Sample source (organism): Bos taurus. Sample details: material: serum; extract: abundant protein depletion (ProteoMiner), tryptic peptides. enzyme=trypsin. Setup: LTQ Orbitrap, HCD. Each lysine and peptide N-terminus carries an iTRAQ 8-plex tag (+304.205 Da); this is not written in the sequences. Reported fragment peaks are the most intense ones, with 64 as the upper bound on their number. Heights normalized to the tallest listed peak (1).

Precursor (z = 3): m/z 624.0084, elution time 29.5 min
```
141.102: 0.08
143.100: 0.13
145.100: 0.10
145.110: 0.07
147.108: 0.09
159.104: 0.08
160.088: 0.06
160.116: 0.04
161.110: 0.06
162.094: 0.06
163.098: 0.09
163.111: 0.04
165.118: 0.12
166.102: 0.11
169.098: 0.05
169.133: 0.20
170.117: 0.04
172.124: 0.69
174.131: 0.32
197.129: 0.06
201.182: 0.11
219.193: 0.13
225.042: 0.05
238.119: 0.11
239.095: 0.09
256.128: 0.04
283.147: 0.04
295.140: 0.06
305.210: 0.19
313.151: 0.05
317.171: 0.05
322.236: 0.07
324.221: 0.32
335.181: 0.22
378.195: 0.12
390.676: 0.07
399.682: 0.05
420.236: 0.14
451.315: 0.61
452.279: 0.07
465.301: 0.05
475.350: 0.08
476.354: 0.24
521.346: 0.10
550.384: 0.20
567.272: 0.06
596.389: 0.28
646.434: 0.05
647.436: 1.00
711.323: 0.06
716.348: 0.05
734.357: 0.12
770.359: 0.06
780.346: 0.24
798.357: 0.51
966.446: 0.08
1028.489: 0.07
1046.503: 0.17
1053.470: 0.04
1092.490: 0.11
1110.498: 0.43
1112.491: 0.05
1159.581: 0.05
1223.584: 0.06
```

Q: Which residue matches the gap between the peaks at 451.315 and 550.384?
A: Gap of 99.069 observed, consistent with residue mass 99.068 for valine (V).

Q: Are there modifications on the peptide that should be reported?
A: Yes, namely oxidation on M2.

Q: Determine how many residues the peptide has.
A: Residue count: 13.

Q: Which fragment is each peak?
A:
451.32	y_1
550.38	y_2
647.44	y_3
324.22	y_3++
420.24	b_1
567.27	b_2
711.32	b_4
798.36	b_5
966.45	b_7
1053.47	b_8
1110.50	b_9
1223.58	b_10
734.36	b_5-CH4SO
780.35	b_5-H2O
1046.50	b_9-CH4SO
1092.49	b_9-H2O
1159.58	b_10-CH4SO
770.36	a_5
141.10	internal PA-CO
169.10	internal PA
169.13	internal PV-CO
197.13	internal PV
238.12	internal SPA-H2O
256.13	internal SPA
313.15	internal GSPA
305.21	whole tag

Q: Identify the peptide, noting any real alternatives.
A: DM[+15.9949]SGSPASGIPVK, firm

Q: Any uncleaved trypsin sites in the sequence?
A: Zero.

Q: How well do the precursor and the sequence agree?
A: The error is -5.0 ppm, given a calculated m/z of 624.0115.

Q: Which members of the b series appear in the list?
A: b1, b2, b4, b5, b7, b8, b9 and b10.

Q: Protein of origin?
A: Complement component 4A (C4A, A0AAA9S3H4), residues 392 to 404.